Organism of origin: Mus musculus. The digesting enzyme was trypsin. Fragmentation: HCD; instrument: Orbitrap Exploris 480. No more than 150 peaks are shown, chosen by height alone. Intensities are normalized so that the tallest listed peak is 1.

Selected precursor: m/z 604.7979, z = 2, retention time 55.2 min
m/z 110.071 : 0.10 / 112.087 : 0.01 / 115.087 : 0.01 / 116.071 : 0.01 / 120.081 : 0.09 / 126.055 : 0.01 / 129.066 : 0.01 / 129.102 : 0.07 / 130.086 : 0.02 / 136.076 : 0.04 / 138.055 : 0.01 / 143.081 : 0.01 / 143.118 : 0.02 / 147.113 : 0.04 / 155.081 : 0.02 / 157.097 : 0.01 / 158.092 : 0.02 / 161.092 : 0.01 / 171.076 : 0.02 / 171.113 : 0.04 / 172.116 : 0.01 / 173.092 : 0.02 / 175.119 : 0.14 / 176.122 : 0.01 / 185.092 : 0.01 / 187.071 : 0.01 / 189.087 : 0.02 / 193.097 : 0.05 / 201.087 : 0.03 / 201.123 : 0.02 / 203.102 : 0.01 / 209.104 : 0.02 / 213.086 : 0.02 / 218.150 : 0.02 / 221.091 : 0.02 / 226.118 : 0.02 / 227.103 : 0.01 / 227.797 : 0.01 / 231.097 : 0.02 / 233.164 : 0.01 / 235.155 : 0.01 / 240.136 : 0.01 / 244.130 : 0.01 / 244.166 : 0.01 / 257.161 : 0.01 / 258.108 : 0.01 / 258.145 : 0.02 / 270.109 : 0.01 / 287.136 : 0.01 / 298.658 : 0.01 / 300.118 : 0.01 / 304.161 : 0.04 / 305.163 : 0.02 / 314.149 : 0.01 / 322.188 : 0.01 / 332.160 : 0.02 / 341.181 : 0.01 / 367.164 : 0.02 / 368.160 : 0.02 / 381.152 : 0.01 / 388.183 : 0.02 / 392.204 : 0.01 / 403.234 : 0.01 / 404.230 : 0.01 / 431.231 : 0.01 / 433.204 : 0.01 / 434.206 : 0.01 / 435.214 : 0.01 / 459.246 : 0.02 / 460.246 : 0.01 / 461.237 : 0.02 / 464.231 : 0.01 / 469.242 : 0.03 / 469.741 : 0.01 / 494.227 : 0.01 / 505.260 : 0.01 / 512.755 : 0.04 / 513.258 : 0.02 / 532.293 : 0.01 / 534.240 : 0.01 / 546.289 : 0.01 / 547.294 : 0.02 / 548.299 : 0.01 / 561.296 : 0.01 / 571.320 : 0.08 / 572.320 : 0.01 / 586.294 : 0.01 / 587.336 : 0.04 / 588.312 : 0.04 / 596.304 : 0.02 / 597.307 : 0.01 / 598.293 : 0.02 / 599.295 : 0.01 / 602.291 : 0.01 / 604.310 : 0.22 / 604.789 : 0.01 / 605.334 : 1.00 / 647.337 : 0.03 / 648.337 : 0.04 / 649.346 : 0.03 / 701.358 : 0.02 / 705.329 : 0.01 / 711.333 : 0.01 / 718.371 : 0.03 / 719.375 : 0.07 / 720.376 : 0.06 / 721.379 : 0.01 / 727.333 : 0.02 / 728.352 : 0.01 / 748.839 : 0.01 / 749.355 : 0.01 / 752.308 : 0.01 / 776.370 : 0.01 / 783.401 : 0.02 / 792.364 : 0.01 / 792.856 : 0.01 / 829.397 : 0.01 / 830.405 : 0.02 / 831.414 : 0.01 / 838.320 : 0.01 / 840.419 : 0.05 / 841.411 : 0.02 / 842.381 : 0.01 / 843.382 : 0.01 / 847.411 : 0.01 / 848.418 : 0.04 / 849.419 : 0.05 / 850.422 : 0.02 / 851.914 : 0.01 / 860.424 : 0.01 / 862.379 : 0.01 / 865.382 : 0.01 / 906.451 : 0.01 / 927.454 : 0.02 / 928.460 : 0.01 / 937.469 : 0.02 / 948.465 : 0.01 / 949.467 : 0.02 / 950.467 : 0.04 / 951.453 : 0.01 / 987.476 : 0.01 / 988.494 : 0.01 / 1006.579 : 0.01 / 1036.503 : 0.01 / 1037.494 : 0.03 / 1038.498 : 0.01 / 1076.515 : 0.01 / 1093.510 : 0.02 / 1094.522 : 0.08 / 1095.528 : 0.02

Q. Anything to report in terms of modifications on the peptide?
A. No, none.

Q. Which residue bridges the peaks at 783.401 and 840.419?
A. The step is 57.018; glycine (G) has residue mass 57.021 and matches it.

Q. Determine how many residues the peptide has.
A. It has 12 residues.

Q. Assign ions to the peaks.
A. 175.119 = y1; 304.161 = y2; 571.320 = y5; 783.401 = y7; 392.204 = y7^2+; 840.419 = y8; 937.469 = y9; 469.242 = y9^2+; 201.087 = b2; 158.092 = y1-NH3; 287.136 = y2-NH3; 173.092 = a2; 244.130 = a3; 112.087 = R-NH3 immonium; 176.122 = y1 isotope; 469.741 = y9^2+ isotope; 572.320 = y5 isotope

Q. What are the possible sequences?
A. AEAPGPDPVAER, probability 99%

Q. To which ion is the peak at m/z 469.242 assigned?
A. m/z 469.242, ion y9^2+, the last 9 residues (PGPDPVAER), charge 2+.

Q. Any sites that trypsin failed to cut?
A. No, none.

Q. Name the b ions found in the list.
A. b2.

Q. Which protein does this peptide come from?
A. Anoctamin-8 (Ano8, Q6PB70), residues 927 to 938.